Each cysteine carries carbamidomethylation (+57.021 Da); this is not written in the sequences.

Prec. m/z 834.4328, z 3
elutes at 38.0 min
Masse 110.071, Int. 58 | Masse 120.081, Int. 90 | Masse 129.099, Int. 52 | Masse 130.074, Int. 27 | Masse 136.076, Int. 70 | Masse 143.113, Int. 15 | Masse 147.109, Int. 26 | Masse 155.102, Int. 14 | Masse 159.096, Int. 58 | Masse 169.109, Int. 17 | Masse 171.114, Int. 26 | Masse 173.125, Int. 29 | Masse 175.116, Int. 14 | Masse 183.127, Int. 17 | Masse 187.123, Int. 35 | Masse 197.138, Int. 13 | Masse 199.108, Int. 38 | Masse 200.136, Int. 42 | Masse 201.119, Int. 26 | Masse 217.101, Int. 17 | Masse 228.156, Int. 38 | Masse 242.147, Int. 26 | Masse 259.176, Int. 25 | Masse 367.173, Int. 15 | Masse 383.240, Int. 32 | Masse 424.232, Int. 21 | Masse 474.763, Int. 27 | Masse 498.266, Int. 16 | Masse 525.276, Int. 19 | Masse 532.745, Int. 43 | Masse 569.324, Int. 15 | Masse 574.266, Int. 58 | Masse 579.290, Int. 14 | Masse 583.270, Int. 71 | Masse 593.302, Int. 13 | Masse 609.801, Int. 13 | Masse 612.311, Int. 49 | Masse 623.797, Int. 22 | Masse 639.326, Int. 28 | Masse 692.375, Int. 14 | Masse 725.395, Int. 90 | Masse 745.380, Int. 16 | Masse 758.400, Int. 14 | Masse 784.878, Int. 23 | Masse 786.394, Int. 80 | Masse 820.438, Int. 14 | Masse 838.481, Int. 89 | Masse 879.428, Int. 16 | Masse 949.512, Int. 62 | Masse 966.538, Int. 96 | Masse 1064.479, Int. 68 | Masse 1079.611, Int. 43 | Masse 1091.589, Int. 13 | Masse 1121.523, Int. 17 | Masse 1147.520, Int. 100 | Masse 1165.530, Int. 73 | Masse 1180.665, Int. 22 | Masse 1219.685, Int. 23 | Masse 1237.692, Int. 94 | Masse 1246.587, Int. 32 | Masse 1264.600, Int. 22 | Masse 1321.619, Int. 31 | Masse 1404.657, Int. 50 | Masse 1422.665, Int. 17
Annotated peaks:
110.07	H immonium
120.08	F immonium
136.08	Y immonium
383.24	y_3
424.23	b_3
474.76	y_8-H2O++
498.27	y_4
525.28	b_4
532.75	b_8++
574.27	b_9-H2O++
583.27	b_9++
612.31	y_5
623.80	b_10-H2O++
639.33	b_5
725.40	y_6
758.40	a_6
786.39	b_6
838.48	y_7
949.51	y_8-NH3
966.54	y_8
1064.48	b_8
1079.61	y_9
1147.52	b_9-H2O
1165.53	b_9
1180.67	y_10
1219.69	y_11-H2O
1237.69	y_11
1246.59	b_10-H2O
1264.60	b_10
1321.62	b_11
1404.66	b_12-H2O
1422.67	b_12
Best hit: (+26)-LFHTNFYDTVGTIQLINDHVK
Probability correct: 30%
Could also be: another sequence or form 70%

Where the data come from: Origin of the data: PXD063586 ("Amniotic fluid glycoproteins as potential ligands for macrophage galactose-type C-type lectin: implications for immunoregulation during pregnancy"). The sample under study is from Homo sapiens. Sample details: material: amniotic fluid. Digestion: trypsin. The peptides were measured on Orbitrap Exploris 480.